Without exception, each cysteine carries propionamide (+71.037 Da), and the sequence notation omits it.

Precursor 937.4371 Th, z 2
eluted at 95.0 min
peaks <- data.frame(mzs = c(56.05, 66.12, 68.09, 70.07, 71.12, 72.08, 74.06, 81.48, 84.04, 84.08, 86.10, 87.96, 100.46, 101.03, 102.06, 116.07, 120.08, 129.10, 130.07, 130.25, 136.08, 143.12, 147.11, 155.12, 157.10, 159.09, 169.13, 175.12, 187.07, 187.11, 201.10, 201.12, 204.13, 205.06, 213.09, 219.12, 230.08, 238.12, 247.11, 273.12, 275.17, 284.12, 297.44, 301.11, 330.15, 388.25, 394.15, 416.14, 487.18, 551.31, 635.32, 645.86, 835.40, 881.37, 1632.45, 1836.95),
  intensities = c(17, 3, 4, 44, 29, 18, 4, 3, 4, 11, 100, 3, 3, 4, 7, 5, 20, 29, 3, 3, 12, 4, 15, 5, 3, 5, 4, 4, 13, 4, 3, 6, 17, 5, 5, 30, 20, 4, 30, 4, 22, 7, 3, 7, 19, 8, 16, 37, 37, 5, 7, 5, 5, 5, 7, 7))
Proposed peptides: {"[Carbamyl]-GEADAMSLDGGYLYIAGK": "90%"}
PTMs: carbamylation on the N-terminus; Calculated monoisotopic mass: 1872.8564 Da; Precursor mass error: +1.7 ppm; Explained intensity: 51%; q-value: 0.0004; Protein's organism: Bos taurus; Neutral mass: 1872.860 Da; Order not shown by the fragments: M6-L13
Marked peaks: y1 147.11 | y2 204.13 | y3 275.17 | y4 388.25 | y5 551.31 | b1 101.03 | b2 230.08 | b3 301.11 | b4 416.14 | b5 487.18 | y1-H2O 129.10 | y2-NH3 187.11 | a3 273.12 | internal AD 187.07 | internal SL 201.12 | Imm-E-H2O 84.04 | Imm-K-NH3 84.08 | Imm-L/I 86.10 | Imm-E 102.06 | Imm-Y 136.08

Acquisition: Species sampled: Homo sapiens. Experimental condition: strain: SH-SY5Y; material: cell lysate tryptic digest (pooled, untreated cells); treatment: tyrosinase conversion; dose: tyrosinase:peptide 1:1. Proteins were subjected to digestion with trypsin. Data were collected on Q Exactive.